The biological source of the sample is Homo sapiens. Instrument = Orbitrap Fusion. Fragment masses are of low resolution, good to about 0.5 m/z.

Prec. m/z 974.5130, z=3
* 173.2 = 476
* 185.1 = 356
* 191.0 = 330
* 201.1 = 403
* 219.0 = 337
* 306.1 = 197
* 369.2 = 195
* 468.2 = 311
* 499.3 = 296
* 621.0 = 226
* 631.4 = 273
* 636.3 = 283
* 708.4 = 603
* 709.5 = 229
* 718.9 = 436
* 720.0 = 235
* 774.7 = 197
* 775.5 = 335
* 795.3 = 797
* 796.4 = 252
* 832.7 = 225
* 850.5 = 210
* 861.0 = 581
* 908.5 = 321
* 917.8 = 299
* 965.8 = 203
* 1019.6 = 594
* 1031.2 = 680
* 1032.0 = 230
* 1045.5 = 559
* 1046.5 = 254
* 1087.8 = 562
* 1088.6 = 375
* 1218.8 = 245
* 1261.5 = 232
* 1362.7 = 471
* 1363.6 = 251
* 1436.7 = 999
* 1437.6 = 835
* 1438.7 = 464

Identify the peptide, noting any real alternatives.
SIVDAYVLLNLGDSVTTDHISPAGNIAR(+10)
Chance of being right: 99%

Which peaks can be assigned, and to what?
a2	173.2
y1	185.1
b2	201.1
y6++	306.1
y3	369.2
b5-H2O	468.2
y12++ or b6-H2O	631.4
y7	708.4
y7 isotope	709.5
y15++	774.7
y8	795.3
y8 isotope	796.4
y16++	832.7
y17++	861.0
y9	908.5
y18++	917.8
y19-H2O++ or y19-NH3++	965.8
y20++	1031.2
y10	1045.5
y10 isotope	1046.5
y21++	1087.8
y23++	1218.8
y12	1261.5
y13	1362.7
y13 isotope	1363.6

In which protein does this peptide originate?
Cytoplasmic aconitate hydratase (ACO1, P21399), residues 661 to 688.

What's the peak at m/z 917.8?
The peak at m/z 917.8 comes from y18++, that is, the last 18 residues (LGDSVTTDHISPAGNIAR), charge 2+.

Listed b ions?
b2.

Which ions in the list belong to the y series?
y1, y3, y6, y7, y8, y9, y10, y12, y13, y15, y16, y17, y18, y20, y21 and y23.